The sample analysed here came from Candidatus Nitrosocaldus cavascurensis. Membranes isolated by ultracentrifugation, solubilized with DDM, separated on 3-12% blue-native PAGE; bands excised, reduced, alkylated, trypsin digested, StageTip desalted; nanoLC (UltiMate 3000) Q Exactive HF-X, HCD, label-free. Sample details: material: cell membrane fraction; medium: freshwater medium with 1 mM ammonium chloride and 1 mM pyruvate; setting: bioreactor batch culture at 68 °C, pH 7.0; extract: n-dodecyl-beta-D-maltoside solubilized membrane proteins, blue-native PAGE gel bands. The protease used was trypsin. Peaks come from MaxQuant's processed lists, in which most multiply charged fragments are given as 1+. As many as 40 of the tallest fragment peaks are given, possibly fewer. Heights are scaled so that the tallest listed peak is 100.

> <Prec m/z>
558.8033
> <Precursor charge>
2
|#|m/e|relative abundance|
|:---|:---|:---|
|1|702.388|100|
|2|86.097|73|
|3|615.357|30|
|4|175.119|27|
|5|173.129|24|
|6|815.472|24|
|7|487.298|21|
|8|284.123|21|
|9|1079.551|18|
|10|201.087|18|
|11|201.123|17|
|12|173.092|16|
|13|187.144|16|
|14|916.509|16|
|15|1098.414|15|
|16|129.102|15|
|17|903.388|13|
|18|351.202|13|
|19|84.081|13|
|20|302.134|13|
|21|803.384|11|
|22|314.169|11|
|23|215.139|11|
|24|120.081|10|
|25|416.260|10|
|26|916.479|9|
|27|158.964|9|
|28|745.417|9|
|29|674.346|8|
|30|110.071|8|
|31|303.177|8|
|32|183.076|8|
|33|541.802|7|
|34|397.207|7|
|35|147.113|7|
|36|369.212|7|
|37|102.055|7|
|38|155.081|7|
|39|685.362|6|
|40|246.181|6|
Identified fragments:
- y1, 175.119
- y2, 303.177
- y3, 416.260
- y4, 487.298
- y5, 615.357
- y6, 702.388
- y7, 815.472
- b2, 201.087
- b3, 302.134
- y6-NH3, 685.362
- b2-H2O, 183.076
- b3-H2O, 284.123
- b4-H2O, 397.207
- a1, 102.055
- a2, 173.092
- int. LS-CO, 173.129
- int. TL-CO, 187.144
- int. LS, 201.123
- int. TL, 215.139
- imm(L/I), 86.097
Top candidate: EATLSQALQR - firm, 99%
Mods: none
Chemical formula: C46H81N15O17
Precursor mass error: -1.3 ppm
Share of listed intensity explained: 68%
Backbone bonds with an ion: 8 of 9
Observed mass: 1115.592 Da
Order not fixed by the main ion series: E1-A2